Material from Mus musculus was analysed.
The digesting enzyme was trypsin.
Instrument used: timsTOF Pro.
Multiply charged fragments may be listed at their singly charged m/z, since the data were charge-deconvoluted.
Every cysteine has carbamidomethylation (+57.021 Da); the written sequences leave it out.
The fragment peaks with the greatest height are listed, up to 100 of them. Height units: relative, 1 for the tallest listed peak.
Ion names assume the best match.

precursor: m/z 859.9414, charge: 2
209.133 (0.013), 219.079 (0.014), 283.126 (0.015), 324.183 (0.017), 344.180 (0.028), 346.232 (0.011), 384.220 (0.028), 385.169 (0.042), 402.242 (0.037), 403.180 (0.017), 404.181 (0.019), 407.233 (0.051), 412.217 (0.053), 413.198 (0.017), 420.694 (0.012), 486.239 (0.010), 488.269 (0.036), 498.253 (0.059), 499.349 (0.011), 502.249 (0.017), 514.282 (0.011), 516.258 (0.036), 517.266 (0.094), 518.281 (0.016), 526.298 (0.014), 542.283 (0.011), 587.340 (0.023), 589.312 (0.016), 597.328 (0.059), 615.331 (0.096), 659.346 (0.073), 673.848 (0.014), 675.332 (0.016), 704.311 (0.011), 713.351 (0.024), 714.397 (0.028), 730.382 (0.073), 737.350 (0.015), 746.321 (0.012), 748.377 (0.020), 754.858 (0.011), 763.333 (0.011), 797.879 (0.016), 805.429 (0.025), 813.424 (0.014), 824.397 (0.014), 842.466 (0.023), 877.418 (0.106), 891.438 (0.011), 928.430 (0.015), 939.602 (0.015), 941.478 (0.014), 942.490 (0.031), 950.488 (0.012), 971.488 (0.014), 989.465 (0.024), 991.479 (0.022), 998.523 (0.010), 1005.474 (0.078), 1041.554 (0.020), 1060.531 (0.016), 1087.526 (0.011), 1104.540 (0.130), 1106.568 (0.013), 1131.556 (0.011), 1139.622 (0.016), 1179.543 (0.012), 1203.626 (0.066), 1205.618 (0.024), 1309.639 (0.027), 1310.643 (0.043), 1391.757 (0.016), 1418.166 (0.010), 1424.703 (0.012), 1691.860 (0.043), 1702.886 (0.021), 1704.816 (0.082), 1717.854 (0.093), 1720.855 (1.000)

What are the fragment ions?
internal TEI 344.180, b(4)-18 385.169, y(4) 402.242, b(4) 403.180, a(5) 488.269, b(5)-18 498.253, b(5) 516.258, y(5) 517.266, a(6) 587.340, b(6)-18 597.328, b(6) 615.331, y(7) 659.346, y(8)-17 713.351, b(7) 714.397, y(8) 730.382, b(8) 842.466, y(9) 877.418, y(10)-64 941.478, b(9)-18 971.488, y(10) 1005.474, b(10) 1060.531, y(11)-17 1087.526, y(11) 1104.540, b(11) 1131.556, y(12) 1203.626

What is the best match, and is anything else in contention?
TATEIVVQM[Oxidation]AAAN[Deamidated]GIGR (secure)

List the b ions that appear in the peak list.
b4, b5, b6, b7, b8, b10 and b11.

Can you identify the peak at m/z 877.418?
m/z 877.418 is due to y(9), that is, the last 9 residues (MAAANGIGR), charge 1+.